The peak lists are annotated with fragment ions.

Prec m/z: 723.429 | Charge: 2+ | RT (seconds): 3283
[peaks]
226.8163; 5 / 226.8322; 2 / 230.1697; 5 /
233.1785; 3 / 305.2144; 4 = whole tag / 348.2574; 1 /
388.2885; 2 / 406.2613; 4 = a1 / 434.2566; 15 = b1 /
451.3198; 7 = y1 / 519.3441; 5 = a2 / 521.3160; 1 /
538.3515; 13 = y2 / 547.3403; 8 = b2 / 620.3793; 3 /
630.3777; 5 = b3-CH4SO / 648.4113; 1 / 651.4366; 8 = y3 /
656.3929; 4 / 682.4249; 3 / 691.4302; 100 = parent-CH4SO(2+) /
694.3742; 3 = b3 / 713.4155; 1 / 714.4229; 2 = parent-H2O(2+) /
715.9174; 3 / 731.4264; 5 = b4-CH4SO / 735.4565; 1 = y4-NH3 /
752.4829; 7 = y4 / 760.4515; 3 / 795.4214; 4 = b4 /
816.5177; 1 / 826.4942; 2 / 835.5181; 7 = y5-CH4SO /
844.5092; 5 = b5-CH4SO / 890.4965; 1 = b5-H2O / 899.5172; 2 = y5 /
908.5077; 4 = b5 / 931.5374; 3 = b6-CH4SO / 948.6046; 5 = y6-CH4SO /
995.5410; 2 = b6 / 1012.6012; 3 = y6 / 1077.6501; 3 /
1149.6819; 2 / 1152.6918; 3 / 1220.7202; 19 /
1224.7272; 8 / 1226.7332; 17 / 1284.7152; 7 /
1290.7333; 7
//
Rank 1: [+304.2071]-ELM[+15.9949]TISK[+304.2071], high, 99%
Calculated mass: 1444.8456 Da | Bond coverage: 6 of 6

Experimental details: Protease: trypsin. The measurements were made on Orbitrap Fusion Lumos.